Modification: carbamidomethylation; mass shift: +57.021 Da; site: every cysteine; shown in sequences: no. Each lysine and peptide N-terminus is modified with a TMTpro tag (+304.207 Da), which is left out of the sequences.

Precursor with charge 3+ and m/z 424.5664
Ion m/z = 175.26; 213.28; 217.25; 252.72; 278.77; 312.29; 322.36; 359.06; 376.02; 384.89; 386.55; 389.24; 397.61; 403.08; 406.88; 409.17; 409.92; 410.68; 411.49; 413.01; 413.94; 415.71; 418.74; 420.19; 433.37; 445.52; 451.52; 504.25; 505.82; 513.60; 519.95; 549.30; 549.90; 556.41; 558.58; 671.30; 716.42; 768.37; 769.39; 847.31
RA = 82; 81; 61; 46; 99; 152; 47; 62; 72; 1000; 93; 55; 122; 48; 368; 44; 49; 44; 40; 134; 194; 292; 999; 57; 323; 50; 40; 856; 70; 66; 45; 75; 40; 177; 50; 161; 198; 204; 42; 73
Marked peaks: y1 +R at 175.26, y2 +H at 312.29, y3^2 +L at 213.28, y4 +M at 556.41, y4^2 at 278.77, y5 +D at 671.30, y6 +P at 768.37, y6^2 at 384.89, y7^2 +A at 420.19, b1 +Q at 433.37, b2 +A at 504.25, b4 +PD at 716.42, b5 +M at 847.31, b7^2 +LH at 549.30, b5-H2O^2 or b5-NH3^2 at 415.71, precursor-H2O^3 at 418.74, y6 13C at 769.39
Candidate: QAPDMLHR
Posterior probability: 99%
Matched intensity: 73%
Bond coverage: 7 of 7
Taxon: Homo sapiens
Termini: one end was not made by the enzyme
Order not fixed by the main ion series: none

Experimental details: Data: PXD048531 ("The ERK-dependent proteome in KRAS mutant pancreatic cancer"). Material from Homo sapiens was analysed. The sample: material: cultured cells; health: pancreatic ductal adenocarcinoma (KRAS mutant); extract: total peptides (global proteome); multiplexed conditions: SCH772984 1 uM vs vehicle (DMSO), 1 h and 24 h; fraction: 15. Proteolytic enzyme: trypsin. Mass spectrometer Orbitrap Fusion Lumos, fragmentation CID. MS2 resolution: low (0.5 m/z tolerance).